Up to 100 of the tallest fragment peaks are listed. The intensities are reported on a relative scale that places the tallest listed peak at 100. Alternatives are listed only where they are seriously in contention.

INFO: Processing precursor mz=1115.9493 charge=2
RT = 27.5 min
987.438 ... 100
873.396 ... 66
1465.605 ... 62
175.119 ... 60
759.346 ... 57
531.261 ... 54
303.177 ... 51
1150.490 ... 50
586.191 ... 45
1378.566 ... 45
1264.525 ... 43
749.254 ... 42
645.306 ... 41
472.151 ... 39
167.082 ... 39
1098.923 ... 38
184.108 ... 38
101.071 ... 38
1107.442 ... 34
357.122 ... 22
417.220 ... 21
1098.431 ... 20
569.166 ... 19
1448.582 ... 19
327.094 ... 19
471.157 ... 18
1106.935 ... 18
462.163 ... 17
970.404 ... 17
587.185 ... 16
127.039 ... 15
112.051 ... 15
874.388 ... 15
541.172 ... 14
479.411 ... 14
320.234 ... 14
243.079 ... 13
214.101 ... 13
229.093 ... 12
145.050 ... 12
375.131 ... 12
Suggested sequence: QMDNNYSNNYNNNNNNQR (high)
Mods: none
Theoretical neutral mass: 2229.8842 Da
Share of listed intensity explained: 75%
Cleavages seen: 13 of 17
Identified fragments:
a1	101.071
y1	175.119
NN internal	229.093
b2-NH3	243.079
y2	303.177
b3-H2O	357.122
b3	375.131
y3	417.220
b4-H2O	471.157
b4-NH3	472.151
y4	531.261
b5-NH3	586.191
y5	645.306
b6-NH3	749.254
y6	759.346
y7	873.396
y8-NH3	970.404
y8	987.438
prec-H2O^2+	1106.935
prec-NH3^2+	1107.442
y9	1150.490
y10	1264.525
y11	1378.566
y12-NH3	1448.582
y12	1465.605

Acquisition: Origin (species): Drosophila melanogaster. Digested with trypsin. Note that the data were acquired on Q Exactive with HCD fragmentation.